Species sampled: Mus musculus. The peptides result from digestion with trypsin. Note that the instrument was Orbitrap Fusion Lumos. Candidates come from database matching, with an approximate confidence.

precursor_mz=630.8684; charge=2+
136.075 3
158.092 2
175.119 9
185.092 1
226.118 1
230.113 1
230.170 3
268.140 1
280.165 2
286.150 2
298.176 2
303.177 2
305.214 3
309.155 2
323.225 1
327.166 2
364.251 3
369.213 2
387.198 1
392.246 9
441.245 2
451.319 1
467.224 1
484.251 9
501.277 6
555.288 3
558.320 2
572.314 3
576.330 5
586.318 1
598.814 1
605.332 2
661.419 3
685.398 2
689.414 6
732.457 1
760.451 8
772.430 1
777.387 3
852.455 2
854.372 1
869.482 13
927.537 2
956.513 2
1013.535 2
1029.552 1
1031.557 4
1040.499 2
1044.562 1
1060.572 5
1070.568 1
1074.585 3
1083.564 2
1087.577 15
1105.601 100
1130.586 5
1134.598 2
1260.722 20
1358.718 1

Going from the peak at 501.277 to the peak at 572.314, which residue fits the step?
A gap of 71.037 fits alanine (A), residue mass 71.037.

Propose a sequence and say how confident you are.
(tmtpro)-SPSLAPTQR (highly likely, 90%)

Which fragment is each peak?
175.119: y1 | 303.177: y2 | 501.277: y4 | 572.314: y5 | 685.398: y6 | 772.430: y7 | 869.482: y8 | 392.246: b1 | 576.330: b3 | 689.414: b4 | 760.451: b5 | 158.092: y1-NH3 | 286.150: y2-NH3 | 387.198: y3-NH3 | 484.251: y4-NH3 | 555.288: y5-NH3 | 852.455: y8-NH3 | 558.320: b3-H2O | 364.251: a1 | 661.419: a4 | 732.457: a5 | 1260.722: precursor | 280.165: int. PSL-H2O | 298.176: int. PSL | 309.155: int. PTQ-H2O | 327.166: int. PTQ | 369.213: int. PSLA | 305.214: cleaved tag

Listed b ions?
b1, b3, b4 and b5.

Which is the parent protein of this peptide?
Tensin-2 (Tns2, Q8CGB6), residues 931 to 939.